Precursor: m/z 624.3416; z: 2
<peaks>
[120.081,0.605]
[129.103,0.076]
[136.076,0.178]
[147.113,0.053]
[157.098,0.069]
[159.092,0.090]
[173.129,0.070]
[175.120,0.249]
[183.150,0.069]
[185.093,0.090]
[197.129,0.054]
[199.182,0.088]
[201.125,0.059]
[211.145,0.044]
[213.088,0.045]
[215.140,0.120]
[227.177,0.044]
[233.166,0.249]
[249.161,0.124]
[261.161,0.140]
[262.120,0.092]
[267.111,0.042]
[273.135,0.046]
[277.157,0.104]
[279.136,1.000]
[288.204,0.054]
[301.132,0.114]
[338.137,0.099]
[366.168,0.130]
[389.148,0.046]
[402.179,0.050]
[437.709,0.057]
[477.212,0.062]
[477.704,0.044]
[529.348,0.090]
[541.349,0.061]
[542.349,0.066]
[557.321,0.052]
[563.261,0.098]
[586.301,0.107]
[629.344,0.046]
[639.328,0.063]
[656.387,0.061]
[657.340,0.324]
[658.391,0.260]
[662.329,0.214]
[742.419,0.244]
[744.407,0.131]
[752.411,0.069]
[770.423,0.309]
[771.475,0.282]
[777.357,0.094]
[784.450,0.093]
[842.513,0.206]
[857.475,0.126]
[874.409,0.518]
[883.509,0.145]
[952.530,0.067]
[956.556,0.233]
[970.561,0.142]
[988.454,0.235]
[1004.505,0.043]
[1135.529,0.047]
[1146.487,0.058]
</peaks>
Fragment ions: 120.081: imm(F), 175.120: y1, 288.204: y2, 389.148: b4-17, 477.212: b5, 529.348: y4, 658.391: y5, 771.475: y6, 842.513: y7, 956.556: y8
Suggested sequence: SGFNALEQILR (99%)
Molecular formula: C55H90N16O17
Precursor mass error: +1.3 ppm
Intensity explained: 23%
Organism: Zalophus californianus
Precursor neutral mass: 1246.669 Da
Stretches of unproven order: S1-F3, Q8-I9

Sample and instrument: Sampled organism(s): Zalophus californianus. Sample conditions: material: cerebrospinal fluid; setting: stranded animals in rehabilitation, collected post-mortem. The digesting enzyme was trypsin. Analysis was carried out on Orbitrap Fusion Lumos.